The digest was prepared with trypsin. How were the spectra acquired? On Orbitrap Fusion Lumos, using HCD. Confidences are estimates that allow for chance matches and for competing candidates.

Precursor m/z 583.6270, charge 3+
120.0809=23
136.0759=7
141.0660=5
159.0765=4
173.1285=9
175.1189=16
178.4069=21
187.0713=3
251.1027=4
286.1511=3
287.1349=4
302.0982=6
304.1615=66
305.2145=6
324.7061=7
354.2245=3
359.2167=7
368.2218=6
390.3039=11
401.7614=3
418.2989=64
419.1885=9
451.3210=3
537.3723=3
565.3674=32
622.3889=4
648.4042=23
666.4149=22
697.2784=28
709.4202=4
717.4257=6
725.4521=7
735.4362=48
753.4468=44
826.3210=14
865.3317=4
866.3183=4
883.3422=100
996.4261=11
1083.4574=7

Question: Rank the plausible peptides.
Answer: (tmtpro)-IFTSIGEDYDER
Estimated confidence: almost certain
Alternatives: -

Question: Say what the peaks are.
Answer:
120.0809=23 F immonium
136.0759=7 Y immonium
141.0660=5 n/a
159.0765=4 GE-CO internal
173.1285=9 n/a
175.1189=16 y1
178.4069=21 n/a
187.0713=3 GE internal
251.1027=4 n/a
286.1511=3 y2-H2O
287.1349=4 y2-NH3
302.0982=6 GED internal
304.1615=66 y2
305.2145=6 tag ion
324.7061=7 n/a
354.2245=3 n/a
359.2167=7 n/a
368.2218=6 n/a
390.3039=11 a1
401.7614=3 n/a
418.2989=64 b1
419.1885=9 y3
451.3210=3 n/a
537.3723=3 a2
565.3674=32 b2
622.3889=4 n/a
648.4042=23 b3-H2O
666.4149=22 b3
697.2784=28 y5
709.4202=4 n/a
717.4257=6 n/a
725.4521=7 a4
735.4362=48 b4-H2O
753.4468=44 b4
826.3210=14 y6
865.3317=4 y7-H2O
866.3183=4 y7-NH3
883.3422=100 y7
996.4261=11 y8
1083.4574=7 y9

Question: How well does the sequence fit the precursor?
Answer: The mass error is +0.1 ppm, as the calculated m/z is 583.6269.

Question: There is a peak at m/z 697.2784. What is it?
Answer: The ion observed at m/z 697.2784 is y5. It represents the last 5 residues (DYDER), charge 1+.

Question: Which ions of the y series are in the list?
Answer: y1, y2, y3, y5, y6, y7, y8 and y9.